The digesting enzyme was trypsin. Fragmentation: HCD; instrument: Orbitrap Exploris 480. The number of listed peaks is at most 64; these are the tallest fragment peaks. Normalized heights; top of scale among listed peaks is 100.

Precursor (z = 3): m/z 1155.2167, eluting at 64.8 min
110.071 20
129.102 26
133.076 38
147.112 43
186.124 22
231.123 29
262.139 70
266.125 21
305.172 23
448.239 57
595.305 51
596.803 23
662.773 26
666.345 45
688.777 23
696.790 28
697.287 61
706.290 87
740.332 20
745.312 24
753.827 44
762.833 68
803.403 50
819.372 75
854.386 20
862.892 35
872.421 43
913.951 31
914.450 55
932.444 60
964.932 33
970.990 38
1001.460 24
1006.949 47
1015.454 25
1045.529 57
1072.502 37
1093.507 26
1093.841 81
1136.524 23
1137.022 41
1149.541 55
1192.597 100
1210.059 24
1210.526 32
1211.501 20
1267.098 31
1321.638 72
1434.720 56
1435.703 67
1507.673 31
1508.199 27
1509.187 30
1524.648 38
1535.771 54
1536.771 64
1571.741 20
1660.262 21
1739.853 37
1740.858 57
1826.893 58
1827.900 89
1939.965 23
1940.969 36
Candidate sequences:
1) GKHQQEEEN[+0.9840]EGGSILSGFTLEFLEHAFSVDK (possible, 50%)
2) GKHQ[+0.9840]QEEENEGGSILSGFTLEFLEHAFSVDK (unlikely, 20%)
3) GKHQQ[+0.9840]EEENEGGSILSGFTLEFLEHAFSVDK (unlikely, 20%)
Protein match: Glycinin G1 (GY1, P04776)
Position in protein: 207-237
Interpreted peaks for the first candidate:
imm. H	110.071
y1-H2O	129.102
y1	147.112
b2	186.124
y2	262.139
int HQ	266.125
b3-H2O	305.172
y4	448.239
y5	595.305
y10²⁺	596.803
b12²⁺	662.773
y6	666.345
b13-H2O²⁺	697.287
b13²⁺	706.290
b14-H2O²⁺	753.827
b14²⁺	762.833
y7	803.403
b15²⁺	819.372
b16²⁺	862.892
y16²⁺	913.951
y16²⁺+i	914.450
y8	932.444
b18²⁺	964.932
b19-NH3²⁺	1006.949
b19²⁺	1015.454
y9	1045.529
y29³⁺	1093.507
y29³⁺+i	1093.841
b21²⁺	1136.524
b21²⁺+i	1137.022
precursor-NH3³⁺	1149.541
y10	1192.597
b22²⁺	1210.059
y11	1321.638
y12	1434.720
b14	1524.648
y13	1535.771
y13+i	1536.771
y15	1739.853
y15+i	1740.858
y16	1826.893
y16+i	1827.900
y17	1939.965
y17+i	1940.969